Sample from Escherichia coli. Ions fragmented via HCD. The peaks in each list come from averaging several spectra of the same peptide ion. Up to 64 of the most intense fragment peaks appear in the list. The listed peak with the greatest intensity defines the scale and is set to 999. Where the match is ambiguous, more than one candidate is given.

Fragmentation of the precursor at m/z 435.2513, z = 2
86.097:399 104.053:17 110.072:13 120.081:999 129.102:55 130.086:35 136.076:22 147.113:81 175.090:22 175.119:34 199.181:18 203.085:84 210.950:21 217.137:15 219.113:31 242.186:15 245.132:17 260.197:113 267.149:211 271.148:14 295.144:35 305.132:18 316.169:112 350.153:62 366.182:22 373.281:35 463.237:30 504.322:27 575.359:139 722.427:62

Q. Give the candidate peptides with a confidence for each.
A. FFAMIIK
Confidence: 0.99

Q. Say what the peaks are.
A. imm. L/I (86.097), imm. M (104.053), imm. F (120.081), y1-H2O (129.102), y1-NH3 (130.086), y1 (147.113), internal AM-CO (175.090), internal AM (203.085), internal MI-CO (217.137), internal FA (219.113), y2-H2O (242.186), internal MI (245.132), y2 (260.197), a2 (267.149), b2 (295.144), internal AMI (316.169), internal FAM (350.153), b3 (366.182), y3 (373.281), internal FAMI (463.237), y4 (504.322), y5 (575.359), y6 (722.427)